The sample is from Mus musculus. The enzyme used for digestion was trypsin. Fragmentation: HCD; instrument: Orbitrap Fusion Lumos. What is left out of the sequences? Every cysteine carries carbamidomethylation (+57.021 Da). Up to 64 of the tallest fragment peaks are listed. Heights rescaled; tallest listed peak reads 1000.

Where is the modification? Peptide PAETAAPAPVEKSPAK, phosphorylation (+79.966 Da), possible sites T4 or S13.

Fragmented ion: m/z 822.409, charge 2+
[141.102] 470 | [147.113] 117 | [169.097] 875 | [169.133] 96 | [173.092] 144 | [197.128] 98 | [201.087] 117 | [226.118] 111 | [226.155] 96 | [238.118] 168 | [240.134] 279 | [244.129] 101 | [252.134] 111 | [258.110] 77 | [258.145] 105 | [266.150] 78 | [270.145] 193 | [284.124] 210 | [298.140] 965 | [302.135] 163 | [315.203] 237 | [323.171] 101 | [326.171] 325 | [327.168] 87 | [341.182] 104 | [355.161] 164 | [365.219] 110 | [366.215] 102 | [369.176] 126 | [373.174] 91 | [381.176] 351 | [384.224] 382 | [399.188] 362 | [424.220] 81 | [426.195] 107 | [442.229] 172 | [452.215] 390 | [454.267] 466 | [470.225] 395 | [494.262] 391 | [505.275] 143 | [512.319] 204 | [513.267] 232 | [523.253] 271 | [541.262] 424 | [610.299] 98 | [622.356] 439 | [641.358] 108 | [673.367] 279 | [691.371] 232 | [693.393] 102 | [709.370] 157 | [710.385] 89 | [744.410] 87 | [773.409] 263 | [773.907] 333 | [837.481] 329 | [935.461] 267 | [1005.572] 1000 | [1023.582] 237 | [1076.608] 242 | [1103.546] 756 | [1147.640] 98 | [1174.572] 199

The signal assigned to b5 at 470.225, b6 at 541.262 and y10 at 1103.546 is compatible with S13 and not with T4. The modification is placed on S13, which gives PAETAAPAPVEKS[+79.9663]PAK.

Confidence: 0.99
Assigned peaks: 147.11 [y1]; 315.20 [y3]; 610.30 [y5]; 935.46 [y8]; 1103.55 [y10]; 169.10 [b2]; 298.14 [b3]; 399.19 [b4]; 470.23 [b5]; 541.26 [b6]; 384.22 [y4-H3PO4]; 512.32 [y5-H3PO4]; 641.36 [y6-H3PO4]; 837.48 [y8-H3PO4]; 1005.57 [y10-H3PO4]; 1076.61 [y11-H3PO4]; 1147.64 [y12-H3PO4]; 381.18 [b4-H2O]; 452.22 [b5-H2O]; 523.25 [b6-H2O]; 141.10 [a2]; 270.15 [a3]; 442.23 [a5]; 513.27 [a6]; 773.41 [precursor-H3PO4^2+]; 169.13 [PV-CO internal]; 173.09 [TA internal]; 197.13 [PV internal]; 201.09 [AE internal]; 226.12 [TAA-H2O internal]; 240.13 [AAP internal]; 244.13 [TAA internal]; 258.15 [EK internal]; 266.15 [PAP internal]; 284.12 [AET-H2O internal]; 302.14 [AET internal]; 326.17 [PVE internal]; 341.18 [TAAP internal]; 365.22 [PAPV internal]; 373.17 [AETA internal]; 454.27 [PVEK internal]; 494.26 [PAPVE internal]; 622.36 [PAPVEK internal]; 773.91 [precursor-H3PO4^2+ isotope]